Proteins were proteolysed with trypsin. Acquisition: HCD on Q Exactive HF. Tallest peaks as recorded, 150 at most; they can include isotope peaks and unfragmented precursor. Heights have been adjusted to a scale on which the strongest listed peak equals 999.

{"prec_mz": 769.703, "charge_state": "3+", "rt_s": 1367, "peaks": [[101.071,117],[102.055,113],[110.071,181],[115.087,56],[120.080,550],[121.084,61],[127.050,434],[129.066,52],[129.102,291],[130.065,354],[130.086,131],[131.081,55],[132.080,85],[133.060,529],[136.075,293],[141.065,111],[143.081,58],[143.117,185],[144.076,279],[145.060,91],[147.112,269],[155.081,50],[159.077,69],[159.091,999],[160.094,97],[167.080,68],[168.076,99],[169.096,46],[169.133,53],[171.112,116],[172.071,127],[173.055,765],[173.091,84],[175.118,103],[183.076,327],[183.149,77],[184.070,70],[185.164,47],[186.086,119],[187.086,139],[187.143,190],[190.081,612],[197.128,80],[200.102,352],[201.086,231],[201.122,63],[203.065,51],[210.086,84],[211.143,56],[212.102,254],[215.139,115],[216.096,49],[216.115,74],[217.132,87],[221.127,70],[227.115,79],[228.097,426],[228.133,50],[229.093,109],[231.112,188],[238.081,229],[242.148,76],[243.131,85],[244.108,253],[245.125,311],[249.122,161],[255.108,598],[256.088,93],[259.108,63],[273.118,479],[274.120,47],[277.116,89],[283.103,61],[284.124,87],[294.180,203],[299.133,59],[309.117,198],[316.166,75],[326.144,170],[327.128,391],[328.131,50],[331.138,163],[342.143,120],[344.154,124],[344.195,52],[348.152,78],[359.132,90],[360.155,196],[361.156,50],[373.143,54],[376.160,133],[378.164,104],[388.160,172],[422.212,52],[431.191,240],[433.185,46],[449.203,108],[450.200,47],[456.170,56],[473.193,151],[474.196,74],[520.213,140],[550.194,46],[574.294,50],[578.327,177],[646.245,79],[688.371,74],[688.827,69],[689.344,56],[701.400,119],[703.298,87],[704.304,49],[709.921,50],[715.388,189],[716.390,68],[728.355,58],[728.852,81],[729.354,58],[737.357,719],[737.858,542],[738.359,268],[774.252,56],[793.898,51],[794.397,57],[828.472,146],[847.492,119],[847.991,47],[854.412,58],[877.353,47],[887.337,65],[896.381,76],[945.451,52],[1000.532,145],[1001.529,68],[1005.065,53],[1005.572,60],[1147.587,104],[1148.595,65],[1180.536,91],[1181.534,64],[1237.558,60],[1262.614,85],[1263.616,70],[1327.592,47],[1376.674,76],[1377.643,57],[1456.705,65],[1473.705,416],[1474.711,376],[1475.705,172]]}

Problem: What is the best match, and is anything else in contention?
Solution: [Carbamidomethyl]-NTAEFTIPNDFGDLHGNIFK (90%)

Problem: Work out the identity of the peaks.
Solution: 147.112 (y(1)); 294.180 (y(2)); 578.327 (y(5)); 715.388 (y(6)); 828.472 (y(7)); 1147.587 (y(10)); 574.294 (y(10)^2); 1262.614 (y(11)); 688.827 (y(12)^2); 1473.705 (y(13)); 737.357 (y(13)^2); 793.898 (y(14)^2); 172.071 (b(1)); 273.118 (b(2)); 344.154 (b(3)); 473.193 (b(4)); 129.102 (y(1)-H2O); 130.086 (y(1)-NH3); 728.355 (y(13)-H2O^2); 728.852 (y(13)-NH3^2); 255.108 (b(2)-H2O); 256.088 (b(2)-NH3); 326.144 (b(3)-H2O); 327.128 (b(3)-NH3); 456.170 (b(4)-NH3); 703.298 (b(6)-H2O); 144.076 (a(1)); 245.125 (a(2)); 348.152 (int AEF); 360.155 (int EFT-H2O); 378.164 (int EFT); 422.212 (int LHGN); 449.203 (int TAEF); 474.196 (int PNDF); 646.245 (int PNDFGD); 102.055 (E immonium); 110.071 (H immonium); 120.080 (F immonium); 121.084 (F immonium 13C); 274.120 (b(2) 13C); 328.131 (b(3)-NH3 13C); 361.156 (int EFT-H2O 13C); 704.304 (b(6)-H2O 13C); 716.390 (y(6) 13C); 729.354 (y(13)-NH3^2 13C); 737.858 (y(13)^2 13C); 738.359 (y(13)^2 13C2); 794.397 (y(14)^2 13C); 1148.595 (y(10) 13C); 1263.616 (y(11) 13C); 1474.711 (y(13) 13C); 1475.705 (y(13) 13C2)

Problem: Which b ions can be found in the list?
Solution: b1, b2, b3 and b4.

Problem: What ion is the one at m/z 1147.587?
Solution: The ion y(10) gives the peak at m/z 1147.587; it corresponds to the last 10 residues (FGDLHGNIFK), charge 1+.

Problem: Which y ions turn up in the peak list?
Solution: y1, y2, y5, y6, y7, y10, y11, y12, y13 and y14.

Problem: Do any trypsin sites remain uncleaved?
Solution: Missed sites: 0.